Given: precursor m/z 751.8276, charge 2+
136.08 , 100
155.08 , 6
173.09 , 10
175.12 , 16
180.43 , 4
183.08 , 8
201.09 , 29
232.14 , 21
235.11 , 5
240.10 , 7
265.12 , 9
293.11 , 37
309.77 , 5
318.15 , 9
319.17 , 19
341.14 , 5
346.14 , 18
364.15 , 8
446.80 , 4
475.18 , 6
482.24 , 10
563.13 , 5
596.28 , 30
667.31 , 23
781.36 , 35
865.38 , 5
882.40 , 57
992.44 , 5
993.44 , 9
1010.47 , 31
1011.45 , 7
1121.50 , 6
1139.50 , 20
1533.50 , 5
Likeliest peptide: EAYEQTNANYSGR
Chance of being right: 99%
Could also be: none
Elemental formula: C62H91N19O25 | Monoisotopic mass: 1501.6433 Da | Matched intensity: 89% | Backbone bonds with an ion: 11 of 12 | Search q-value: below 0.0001 | From protein: GST C-terminal domain-containing protein (TRIADDRAFT_56970, B3RX26) | Order not shown by the fragments: E1-A2
Marked peaks: 136.08 immonium Y | 882.40 y8 | 293.11 YE internal | 781.36 y7 | 1010.47 y9 | 596.28 y5 | 201.09 b2 | 667.31 y6 | 232.14 y2 | 1139.50 y10 | 319.17 y3 | 346.14 b3-H2O | 175.12 y1 | 482.24 y4 | 173.09 a2 | 265.12 YE-CO internal | 993.44 y9-NH3 | 183.08 b2-H2O | 364.15 b3 | 1121.50 y10-H2O | 475.18 b4-H2O | 992.44 y9-H2O | 865.38 y8-NH3

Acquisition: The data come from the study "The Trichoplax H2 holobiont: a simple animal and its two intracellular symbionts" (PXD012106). Sample species: Trichoplax sp. H2. Experimental condition: material: whole animals. Enzyme used for proteolysis: trypsin. Instrument: Q Exactive, HCD.